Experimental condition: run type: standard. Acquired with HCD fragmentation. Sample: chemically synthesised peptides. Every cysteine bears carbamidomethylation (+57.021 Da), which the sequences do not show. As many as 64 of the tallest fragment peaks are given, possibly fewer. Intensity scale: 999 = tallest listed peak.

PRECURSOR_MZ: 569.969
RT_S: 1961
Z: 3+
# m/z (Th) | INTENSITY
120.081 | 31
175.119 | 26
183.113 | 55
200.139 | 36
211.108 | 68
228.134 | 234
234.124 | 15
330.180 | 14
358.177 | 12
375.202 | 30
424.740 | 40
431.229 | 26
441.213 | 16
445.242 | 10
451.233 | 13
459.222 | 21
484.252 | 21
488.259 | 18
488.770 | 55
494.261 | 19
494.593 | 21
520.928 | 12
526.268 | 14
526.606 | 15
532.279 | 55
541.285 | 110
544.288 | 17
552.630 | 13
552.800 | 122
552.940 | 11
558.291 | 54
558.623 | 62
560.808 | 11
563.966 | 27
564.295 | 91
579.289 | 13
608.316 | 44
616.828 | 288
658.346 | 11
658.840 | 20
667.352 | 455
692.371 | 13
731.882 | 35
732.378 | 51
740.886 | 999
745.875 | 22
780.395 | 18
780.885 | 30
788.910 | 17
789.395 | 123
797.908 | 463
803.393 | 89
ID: LNFTQQQRLQFER, 99%
Mods: none
Monoisotopic mass: 1706.8853 Da
Share of listed intensity explained: 86%
Bond coverage: 11 of 12
Neutral mass: 1706.885 Da
Order not fixed by the main ion series: F11-E12
Explained peaks: 740.886 = y11++, 797.908 = y12++, 667.352 = y10++, 616.828 = y9++, 228.134 = b2, 789.395 = y12-NH3++, 552.800 = y8++, 541.285 = int. QQQR, 564.295 = precursor-NH3+++, 211.108 = b2-NH3, 488.770 = y7++, 732.378 = y11-H2O++ iso1, 608.316 = y9-NH3++, 424.740 = y6++, 200.139 = a2, 731.882 = y11-H2O++, 120.081 = F immonium, 375.202 = b3, 563.966 = precursor-H2O+++, 175.119 = y1, 459.222 = b4-NH3, 494.593 = y11+++ iso1, 658.840 = y10-NH3++, 494.261 = y11+++, 788.910 = y12-H2O++, 544.288 = y8-NH3++, 692.371 = y5, 451.233 = y3, 579.289 = y4, 358.177 = b3-NH3, 658.346 = y10-H2O++